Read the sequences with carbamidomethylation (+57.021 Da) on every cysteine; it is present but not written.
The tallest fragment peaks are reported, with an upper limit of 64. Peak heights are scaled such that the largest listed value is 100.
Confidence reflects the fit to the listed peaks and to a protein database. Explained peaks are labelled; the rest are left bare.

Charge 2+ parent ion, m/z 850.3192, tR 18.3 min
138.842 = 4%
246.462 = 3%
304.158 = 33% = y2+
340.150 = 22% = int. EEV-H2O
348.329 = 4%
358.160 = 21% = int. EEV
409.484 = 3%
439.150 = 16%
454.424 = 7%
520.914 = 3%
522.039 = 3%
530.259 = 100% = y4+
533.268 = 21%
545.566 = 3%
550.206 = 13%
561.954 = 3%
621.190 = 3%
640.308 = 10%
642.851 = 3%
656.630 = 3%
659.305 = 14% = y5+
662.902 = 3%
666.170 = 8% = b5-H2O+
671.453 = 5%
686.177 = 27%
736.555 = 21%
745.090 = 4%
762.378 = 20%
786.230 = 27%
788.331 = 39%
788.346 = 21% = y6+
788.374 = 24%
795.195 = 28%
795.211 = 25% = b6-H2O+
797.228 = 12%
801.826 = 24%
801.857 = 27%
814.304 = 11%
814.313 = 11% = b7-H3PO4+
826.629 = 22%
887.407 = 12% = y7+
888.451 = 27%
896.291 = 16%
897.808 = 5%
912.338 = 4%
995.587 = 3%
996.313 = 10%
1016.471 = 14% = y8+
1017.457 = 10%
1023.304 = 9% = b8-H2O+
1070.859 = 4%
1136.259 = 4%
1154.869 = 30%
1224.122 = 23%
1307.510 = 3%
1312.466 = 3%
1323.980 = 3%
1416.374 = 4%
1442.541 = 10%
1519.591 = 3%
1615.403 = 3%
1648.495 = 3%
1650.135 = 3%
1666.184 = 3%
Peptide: EES[+79.9663]EEEVEEPEER (confidence 0.99)
Elemental formula: C64H99N16O36P; Theoretical neutral mass: 1698.6146 Da; Matched intensity: 34%; Bond coverage: 6 of 12; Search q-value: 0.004; Protein's organism: Homo sapiens; Order not shown by the fragments: E1-E5, P10-E11, E12-R13

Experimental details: The sample derives from Homo sapiens. Recorded for this sample: strain: HEK293T; material: cell lysate; extract: TiO2 phosphopeptide enrichment. The enzyme used for digestion was trypsin.